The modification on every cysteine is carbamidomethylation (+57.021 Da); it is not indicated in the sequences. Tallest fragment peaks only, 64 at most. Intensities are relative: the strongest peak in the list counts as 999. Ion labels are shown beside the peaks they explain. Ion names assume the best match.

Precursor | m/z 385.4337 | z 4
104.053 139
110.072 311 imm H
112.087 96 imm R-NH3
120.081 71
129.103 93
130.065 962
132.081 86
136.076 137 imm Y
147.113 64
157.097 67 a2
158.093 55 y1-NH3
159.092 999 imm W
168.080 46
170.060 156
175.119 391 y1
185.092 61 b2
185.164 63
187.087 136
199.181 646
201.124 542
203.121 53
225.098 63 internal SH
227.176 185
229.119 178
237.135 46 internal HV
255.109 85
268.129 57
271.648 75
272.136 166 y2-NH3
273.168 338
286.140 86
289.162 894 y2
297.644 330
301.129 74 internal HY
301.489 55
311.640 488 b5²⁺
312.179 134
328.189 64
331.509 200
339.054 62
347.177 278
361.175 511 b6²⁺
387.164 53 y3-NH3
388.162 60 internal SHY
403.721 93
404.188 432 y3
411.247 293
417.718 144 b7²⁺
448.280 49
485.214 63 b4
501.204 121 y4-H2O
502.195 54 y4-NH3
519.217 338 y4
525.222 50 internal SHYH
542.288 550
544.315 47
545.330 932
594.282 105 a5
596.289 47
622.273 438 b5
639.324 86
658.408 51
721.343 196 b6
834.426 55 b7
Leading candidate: PSHYHVLWDDNR (0.99)
Molecular formula: C69H95N21O20
Theoretical neutral mass: 1537.7062 Da
Precursor error: -0.3 ppm
Bonds covered: 9 of 11
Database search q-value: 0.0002
Order not shown by the fragments: P1-S2, H3-Y4

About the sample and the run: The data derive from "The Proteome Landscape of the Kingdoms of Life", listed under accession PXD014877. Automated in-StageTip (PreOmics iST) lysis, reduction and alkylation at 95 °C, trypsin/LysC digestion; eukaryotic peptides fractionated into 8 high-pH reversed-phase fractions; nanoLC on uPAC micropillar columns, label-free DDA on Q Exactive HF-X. Conditions of this sample: organism: Gallus gallus; fraction: high-pH fraction 7. Digest: trypsin. Fragmentation technique: HCD.